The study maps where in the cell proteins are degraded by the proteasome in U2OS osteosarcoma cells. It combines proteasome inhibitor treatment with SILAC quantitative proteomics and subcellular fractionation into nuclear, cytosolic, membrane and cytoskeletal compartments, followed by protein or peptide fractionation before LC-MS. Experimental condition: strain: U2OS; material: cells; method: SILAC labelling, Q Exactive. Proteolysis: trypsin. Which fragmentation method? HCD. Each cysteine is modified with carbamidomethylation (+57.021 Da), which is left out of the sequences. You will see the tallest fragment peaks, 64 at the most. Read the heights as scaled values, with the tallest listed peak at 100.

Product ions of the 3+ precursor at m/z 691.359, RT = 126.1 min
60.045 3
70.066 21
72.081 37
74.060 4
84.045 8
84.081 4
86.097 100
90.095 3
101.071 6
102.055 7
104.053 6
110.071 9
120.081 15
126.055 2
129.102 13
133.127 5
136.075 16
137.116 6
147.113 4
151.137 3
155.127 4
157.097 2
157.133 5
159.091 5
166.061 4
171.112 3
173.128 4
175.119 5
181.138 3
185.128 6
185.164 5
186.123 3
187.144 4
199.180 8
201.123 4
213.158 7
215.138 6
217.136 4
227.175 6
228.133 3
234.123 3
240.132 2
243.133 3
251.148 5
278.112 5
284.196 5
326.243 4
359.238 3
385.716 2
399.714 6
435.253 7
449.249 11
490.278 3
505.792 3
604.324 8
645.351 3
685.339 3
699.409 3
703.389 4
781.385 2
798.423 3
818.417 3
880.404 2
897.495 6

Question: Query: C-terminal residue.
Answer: R, arginine.

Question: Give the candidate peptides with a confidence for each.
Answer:
1) IHLRDYVIEDDVNMAIR | almost certain, 99%

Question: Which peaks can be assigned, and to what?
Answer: 72.08 -> imm. V; 84.05 -> imm. E-H2O; 86.10 -> imm. L/I; 102.06 -> imm. E; 104.05 -> imm. M; 110.07 -> imm. H; 136.08 -> imm. Y; 157.13 -> int. AI-CO; 175.12 -> y1+; 185.13 -> int. AI; 185.16 -> int. VI-CO; 213.16 -> int. VI; 215.14 -> int. IE-CO; 243.13 -> int. IE; 251.15 -> b2+; 359.24 -> y3+; 399.71 -> b6++; 449.25 -> b7++; 490.28 -> y4+; 505.79 -> b8++; 604.32 -> y5+; 685.34 -> b11++; 703.39 -> y6+; 798.42 -> b6+; 818.42 -> y7+; 897.50 -> b7+

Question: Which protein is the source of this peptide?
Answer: DNA replication licensing factor MCM2 (MCM2, P49736), residues 780 to 796.